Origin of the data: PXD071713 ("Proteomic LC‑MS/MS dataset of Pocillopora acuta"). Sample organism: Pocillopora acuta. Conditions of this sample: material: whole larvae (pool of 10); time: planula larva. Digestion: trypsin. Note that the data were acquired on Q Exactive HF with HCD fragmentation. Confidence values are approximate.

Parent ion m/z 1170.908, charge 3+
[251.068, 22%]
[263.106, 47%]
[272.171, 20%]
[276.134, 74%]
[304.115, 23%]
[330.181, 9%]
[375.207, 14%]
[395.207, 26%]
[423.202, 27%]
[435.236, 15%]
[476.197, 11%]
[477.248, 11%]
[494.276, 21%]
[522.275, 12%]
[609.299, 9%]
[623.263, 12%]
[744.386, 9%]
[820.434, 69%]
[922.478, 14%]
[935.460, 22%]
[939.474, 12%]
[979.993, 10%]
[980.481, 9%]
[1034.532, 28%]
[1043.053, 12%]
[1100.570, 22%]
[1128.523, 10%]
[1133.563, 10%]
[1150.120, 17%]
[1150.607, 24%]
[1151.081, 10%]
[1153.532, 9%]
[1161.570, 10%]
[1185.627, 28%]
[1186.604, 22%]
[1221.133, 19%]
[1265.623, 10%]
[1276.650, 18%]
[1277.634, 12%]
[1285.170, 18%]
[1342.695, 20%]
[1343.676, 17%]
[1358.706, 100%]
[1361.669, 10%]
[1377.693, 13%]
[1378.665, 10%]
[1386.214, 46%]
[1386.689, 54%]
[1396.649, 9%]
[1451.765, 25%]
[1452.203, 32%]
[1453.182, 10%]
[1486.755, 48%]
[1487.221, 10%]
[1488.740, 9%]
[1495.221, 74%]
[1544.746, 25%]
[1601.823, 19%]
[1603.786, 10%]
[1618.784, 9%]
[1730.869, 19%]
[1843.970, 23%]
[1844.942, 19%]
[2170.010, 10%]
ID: GFAFVSMSDQAAVDQILEDKPQVVDGQTVYPR
Estimated confidence: 99%
Modified residues: none; Protein: RRM domain-containing protein (pdam_00019346, A0A3M6V0W7); Position in protein: 54-85; Observed mass: 3509.702 Da; Residues the ladder does not order: G1-A3, Q15-I16, D19-K20, P21-V23, G26-V29, P31-R32
What each peak is:
  272.171 y2
  276.134 b3
  395.207 a4
  423.202 b4
  435.236 y3
  494.276 a5
  522.275 b5
  609.299 b6
  820.434 y7
  922.478 y16++
  935.460 y8
  1034.532 y9
  1043.053 y18++
  1100.570 y19++
  1150.120 y20++
  1185.627 y21++
  1221.133 y22++
  1276.650 y23-NH3++
  1285.170 y23++
  1342.695 y24++
  1358.706 y12
  1377.693 y25-NH3++
  1386.214 y25++
  1495.221 y27++
  1544.746 y28++
  1601.823 y14
  1730.869 y15
  1843.970 y16